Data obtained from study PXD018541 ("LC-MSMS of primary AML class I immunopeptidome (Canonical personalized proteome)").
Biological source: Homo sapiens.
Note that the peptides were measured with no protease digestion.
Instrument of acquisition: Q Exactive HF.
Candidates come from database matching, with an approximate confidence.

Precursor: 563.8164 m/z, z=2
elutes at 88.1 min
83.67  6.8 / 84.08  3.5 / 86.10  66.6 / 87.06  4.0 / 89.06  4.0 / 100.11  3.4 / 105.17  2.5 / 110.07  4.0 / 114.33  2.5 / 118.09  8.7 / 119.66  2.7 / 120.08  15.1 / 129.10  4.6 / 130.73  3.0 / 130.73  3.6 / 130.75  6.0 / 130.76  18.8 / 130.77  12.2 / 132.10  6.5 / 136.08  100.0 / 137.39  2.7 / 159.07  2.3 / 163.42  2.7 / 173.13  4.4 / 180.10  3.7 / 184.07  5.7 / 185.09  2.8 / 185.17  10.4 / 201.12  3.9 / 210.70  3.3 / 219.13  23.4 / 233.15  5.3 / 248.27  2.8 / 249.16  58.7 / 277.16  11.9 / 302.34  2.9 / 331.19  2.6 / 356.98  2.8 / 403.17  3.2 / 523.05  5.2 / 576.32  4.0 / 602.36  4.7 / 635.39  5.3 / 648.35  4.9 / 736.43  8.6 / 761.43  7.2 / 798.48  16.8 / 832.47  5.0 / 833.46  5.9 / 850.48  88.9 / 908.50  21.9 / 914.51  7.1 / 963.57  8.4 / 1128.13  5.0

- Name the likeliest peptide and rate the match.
  YLNTRLFTV - 0.99

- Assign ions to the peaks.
  118.09 is y1 | 219.13 is y2 | 635.39 is y5 | 736.43 is y6 | 850.48 is y7 | 963.57 is y8 | 277.16 is b2 | 648.35 is b5 | 761.43 is b6 | 908.50 is b7 | 201.12 is y2-H2O | 832.47 is y7-H2O | 833.46 is y7-NH3 | 249.16 is a2 | 86.10 is Imm-L/I | 87.06 is Imm-N | 120.08 is Imm-F | 136.08 is Imm-Y

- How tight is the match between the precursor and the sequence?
  Expected m/z 563.8164; deviation 0.0 ppm.

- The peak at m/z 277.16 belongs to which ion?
  m/z 277.16, ion b2, the first 2 residues (YL), charge 1+.